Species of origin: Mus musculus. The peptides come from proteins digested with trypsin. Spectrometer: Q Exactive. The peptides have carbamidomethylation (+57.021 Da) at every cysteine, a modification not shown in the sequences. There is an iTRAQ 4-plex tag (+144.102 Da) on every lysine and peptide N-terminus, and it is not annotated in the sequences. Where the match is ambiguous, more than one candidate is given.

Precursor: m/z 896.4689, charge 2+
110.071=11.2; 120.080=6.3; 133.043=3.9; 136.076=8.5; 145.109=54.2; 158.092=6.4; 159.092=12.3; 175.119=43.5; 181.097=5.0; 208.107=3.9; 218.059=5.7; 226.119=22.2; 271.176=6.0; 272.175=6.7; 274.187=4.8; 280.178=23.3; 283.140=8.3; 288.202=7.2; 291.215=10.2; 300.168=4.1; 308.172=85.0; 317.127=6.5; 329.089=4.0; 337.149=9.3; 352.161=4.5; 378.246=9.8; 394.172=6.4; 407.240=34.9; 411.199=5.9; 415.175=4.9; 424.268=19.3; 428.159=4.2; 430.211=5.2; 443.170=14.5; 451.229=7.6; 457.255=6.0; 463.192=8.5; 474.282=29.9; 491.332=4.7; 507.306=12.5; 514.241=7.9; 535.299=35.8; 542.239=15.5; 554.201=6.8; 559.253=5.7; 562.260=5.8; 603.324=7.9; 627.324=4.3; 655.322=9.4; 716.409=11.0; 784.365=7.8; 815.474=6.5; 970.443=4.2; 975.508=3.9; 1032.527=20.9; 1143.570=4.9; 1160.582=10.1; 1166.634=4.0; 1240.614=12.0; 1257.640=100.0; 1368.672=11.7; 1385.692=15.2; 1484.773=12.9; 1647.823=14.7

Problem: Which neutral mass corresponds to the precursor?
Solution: Taking the proton mass 1.00728 off the m/z and then multiplying by 2 gives 1790.923 Da.

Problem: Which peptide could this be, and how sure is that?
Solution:
  YVQPQGCVLEWIR - very high

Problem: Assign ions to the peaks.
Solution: y1 = 175.119 | y2 = 288.202 | y3 = 474.282 | y4 = 603.324 | y5 = 716.409 | y6 = 815.474 | y7 = 975.508 | y8 = 1032.527 | y9 = 1160.582 | y10 = 1257.640 | y11 = 1385.692 | y12 = 1484.773 | b1 = 308.172 | b2 = 407.240 | b3 = 535.299 | y1-17 = 158.092 | y2-17 = 271.176 | y3-17 = 457.255 | y9-17 = 1143.570 | y10-17 = 1240.614 | y11-17 = 1368.672 | a1 = 280.178 | a3 = 507.306 | int GC = 218.059 | int QP = 226.119 | int WI-28 = 272.175 | int PQG = 283.140 | int WI = 300.168 | int GCV = 317.127 | int QPQG = 411.199 | int GCVL = 430.211 | int PQGC = 443.170 | int PQGCV = 542.239 | int PQGCVL = 655.322 | imm(C(cam)) = 133.043 | imm(Y) = 136.076 | imm(W) = 159.092 | cleaved tag = 145.109